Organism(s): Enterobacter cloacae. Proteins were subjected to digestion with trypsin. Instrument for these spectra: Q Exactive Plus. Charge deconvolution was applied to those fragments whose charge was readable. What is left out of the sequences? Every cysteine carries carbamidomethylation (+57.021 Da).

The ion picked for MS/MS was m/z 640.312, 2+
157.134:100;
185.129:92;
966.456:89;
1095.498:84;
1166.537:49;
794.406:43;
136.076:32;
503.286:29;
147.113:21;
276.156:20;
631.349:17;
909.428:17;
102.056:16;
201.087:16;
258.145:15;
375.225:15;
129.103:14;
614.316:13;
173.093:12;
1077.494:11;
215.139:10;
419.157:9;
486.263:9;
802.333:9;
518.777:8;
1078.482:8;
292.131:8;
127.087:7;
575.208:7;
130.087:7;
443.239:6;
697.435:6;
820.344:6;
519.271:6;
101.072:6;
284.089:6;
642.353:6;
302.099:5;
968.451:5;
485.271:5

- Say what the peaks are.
    147.113 y1
  276.156 y2
  375.225 y3
  503.286 y4
  631.349 y5
  794.406 y6
  909.428 y7
  966.456 y8
  1095.498 y9
  1166.537 y10
  185.129 b2
  129.103 y1-H2O
  130.087 y1-NH3
  258.145 y2-H2O
  485.271 y4-H2O
  486.263 y4-NH3
  614.316 y5-NH3
  1077.494 y9-H2O
  1078.482 y9-NH3
  157.134 a2
  173.093 AE-CO internal
  201.087 AE internal
  284.089 EGD-H2O internal
  292.131 YQ internal
  302.099 EGD internal
  101.072 imm(Q)
  102.056 imm(E)
  136.076 imm(Y)

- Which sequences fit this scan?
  {"LAEGDYQQVEK": "confident"}

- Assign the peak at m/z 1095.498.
  mz=1095.498; ion=y9; description=the last 9 residues (EGDYQQVEK), charge 1+

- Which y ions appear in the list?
  y1, y2, y3, y4, y5, y6, y7, y8, y9 and y10.

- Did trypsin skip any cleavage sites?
  The peptide contains none.

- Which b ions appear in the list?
  b2.